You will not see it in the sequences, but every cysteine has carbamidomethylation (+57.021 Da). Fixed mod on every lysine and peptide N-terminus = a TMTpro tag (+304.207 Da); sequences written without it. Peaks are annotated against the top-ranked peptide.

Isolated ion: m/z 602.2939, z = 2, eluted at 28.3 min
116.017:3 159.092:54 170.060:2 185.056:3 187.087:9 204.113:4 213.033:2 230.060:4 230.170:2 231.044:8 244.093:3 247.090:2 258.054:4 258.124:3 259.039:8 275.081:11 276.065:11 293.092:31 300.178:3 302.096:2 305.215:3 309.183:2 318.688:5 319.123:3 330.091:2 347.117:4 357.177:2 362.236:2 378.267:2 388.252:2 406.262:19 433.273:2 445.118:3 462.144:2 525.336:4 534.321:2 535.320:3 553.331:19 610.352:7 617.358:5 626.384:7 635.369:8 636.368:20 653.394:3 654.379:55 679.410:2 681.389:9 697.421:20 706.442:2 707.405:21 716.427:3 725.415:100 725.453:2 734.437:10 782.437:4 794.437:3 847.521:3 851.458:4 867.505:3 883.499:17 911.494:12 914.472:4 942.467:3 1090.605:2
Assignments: {"imm(W)": 159.092, "AW internal": 258.124, "y2-18": 275.081, "y2-17": 276.065, "y2": 293.092, "intact tag": 305.215, "WC-28 internal": 319.123, "WC internal": 347.117, "a1": 378.267, "b1": 406.262, "y3-17": 462.144, "a2": 525.336, "b2-18": 535.320, "b2": 553.331, "a3": 626.384, "b3-18": 636.368, "b3": 654.379, "a4": 697.421, "b4-18": 707.405, "b4": 725.415, "a5": 883.499, "b5": 911.494}
Top hit: TFTAWCN
Confidence: good, 95%
Mods: only the fixed ones
Precursor mass error: +1.5 ppm
Cleavages seen: 5 of 6

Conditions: Organism: Mus musculus. Conditions of this sample: multiplex: pooled TMTpro-16plex channels of mixed experimental conditions. Digested with trypsin. Instrument used: Orbitrap Eclipse. Fragmentation used: HCD.